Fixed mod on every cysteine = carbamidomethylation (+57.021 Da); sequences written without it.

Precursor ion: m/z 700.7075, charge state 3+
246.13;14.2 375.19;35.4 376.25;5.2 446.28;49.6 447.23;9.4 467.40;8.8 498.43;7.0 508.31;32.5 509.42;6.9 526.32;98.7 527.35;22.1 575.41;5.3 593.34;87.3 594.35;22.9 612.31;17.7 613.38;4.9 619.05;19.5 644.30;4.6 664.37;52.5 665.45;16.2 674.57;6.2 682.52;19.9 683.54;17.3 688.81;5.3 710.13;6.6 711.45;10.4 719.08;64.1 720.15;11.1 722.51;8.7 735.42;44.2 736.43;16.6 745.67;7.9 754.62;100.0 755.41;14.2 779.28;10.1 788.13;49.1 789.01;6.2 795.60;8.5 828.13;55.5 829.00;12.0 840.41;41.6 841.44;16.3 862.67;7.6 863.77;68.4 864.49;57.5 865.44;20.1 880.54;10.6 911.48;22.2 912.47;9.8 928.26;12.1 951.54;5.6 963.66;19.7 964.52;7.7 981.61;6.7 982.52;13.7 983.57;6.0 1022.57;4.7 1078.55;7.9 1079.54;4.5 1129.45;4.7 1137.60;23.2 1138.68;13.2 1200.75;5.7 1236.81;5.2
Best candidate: PLTTIPVGTAADVEAAFAEAR
Match confidence: very high, 99%
Other possibilities: nothing close
Formula: C93H150N24O31
Backbone bonds with an ion: 13 of 20
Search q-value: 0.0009
Protein match: Putative succinate-semialdehyde dehydrogenase [NADP(+)] 2 (gabD2, P9WNX7)
Residues: 37-57
Organism: Mycobacterium tuberculosis
Neutral mass: 2099.101 Da
Matched peaks: 246.13 (y2); 375.19 (y3); 376.25 (y3 M+1); 446.28 (y4); 447.23 (y4 M+1); 467.40 (b10-H2O 2+); 498.43 (a5); 508.31 (b5-H2O); 509.42 (b5-H2O M+1); 526.32 (b5); 527.35 (b5 M+1); 593.34 (y5); 594.35 (y5 M+1); 619.05 (b13 2+); 664.37 (y6); 665.45 (y6 M+1); 674.57 (b14-H2O 2+); 710.13 (b15-H2O 2+); 719.08 (b15 2+); 722.51 (b7); 735.42 (y7); 736.43 (y7 M+1); 745.67 (b16-H2O 2+); 754.62 (b16 2+); 788.13 (y16 2+); 828.13 (b17 2+); 862.67 (b9-H2O); 863.77 (b18 2+); 864.49 (y8); 865.44 (y8 M+1); 880.54 (b9); 928.26 (b19 2+); 951.54 (b10); 963.66 (b20 2+ or y9); 1022.57 (b11); 1078.55 (y10); 1079.54 (y10 M+1); 1137.60 (b12); 1138.68 (b12 M+1); 1236.81 (b13)

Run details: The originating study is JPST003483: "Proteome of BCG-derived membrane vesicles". Origin (species): Mycobacterium tuberculosis variant bovis BCG. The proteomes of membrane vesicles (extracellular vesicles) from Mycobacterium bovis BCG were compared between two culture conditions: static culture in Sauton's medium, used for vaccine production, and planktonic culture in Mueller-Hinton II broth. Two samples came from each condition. Experimental condition: strain: BCG; material: membrane vesicles; extract: SDS-PAGE in-gel tryptic digest. Proteins were proteolysed with trypsin. Tandem mass spectra were obtained on LTQ Orbitrap Velos Pro. Fragment tolerance: 0.5 m/z.